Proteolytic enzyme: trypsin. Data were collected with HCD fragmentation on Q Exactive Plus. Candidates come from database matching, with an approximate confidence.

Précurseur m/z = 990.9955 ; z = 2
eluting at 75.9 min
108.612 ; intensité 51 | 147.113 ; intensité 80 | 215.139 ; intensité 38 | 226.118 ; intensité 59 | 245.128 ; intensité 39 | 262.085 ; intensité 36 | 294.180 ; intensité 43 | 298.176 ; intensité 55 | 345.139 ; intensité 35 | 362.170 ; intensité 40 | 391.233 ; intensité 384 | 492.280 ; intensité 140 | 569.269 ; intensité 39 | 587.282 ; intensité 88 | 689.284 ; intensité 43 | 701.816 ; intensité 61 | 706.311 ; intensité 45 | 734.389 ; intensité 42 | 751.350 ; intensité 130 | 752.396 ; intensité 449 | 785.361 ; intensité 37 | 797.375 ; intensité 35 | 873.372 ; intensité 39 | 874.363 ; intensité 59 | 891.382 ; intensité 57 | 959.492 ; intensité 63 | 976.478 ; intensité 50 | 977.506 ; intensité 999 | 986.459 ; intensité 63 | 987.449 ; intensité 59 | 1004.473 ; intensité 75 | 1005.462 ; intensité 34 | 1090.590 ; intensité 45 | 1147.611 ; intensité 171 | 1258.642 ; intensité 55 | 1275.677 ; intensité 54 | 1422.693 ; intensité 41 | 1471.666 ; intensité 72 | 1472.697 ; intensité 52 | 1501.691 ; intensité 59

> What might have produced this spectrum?
LTTENM(+15.99)QGIPQPYTPFK
How sure: 0.99

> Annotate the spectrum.
y1 = 147.113, b2 = 215.139, int(PQ) = 226.118, int(PF) = 245.128, int(NM(+15.99)) = 262.085, y2 = 294.180, b3-H2O = 298.176, int(TEN) = 345.139, int(PYT) = 362.170, y3 = 391.233, y4 = 492.280, int(PQPYT) = 587.282, b6-NH3 = 689.284, b6 = 706.311, y6-H2O = 734.389, y6 = 752.396, b8-H2O = 873.372, b8-NH3 = 874.363, b8 = 891.382, y8-H2O = 959.492, a9 = 976.478, y8 = 977.506, b9-H2O = 986.459, b9-NH3 = 987.449, b9 = 1004.473, y9 = 1090.590, y10 = 1147.611, y11-NH3 = 1258.642, y11 = 1275.677, y12 = 1422.693

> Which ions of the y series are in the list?
y1, y2, y3, y4, y6, y8, y9, y10, y11 and y12.

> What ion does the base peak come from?
m/z 977.506 is y8: the last 8 residues (PQPYTPFK), charge 1+.

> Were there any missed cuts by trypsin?
None present.

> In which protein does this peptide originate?
Ricin B lectin domain-containing protein (AXG93_4079s1000, A0A176VUP4), residues 77 to 93 (not unique: other genes encoding it, 1).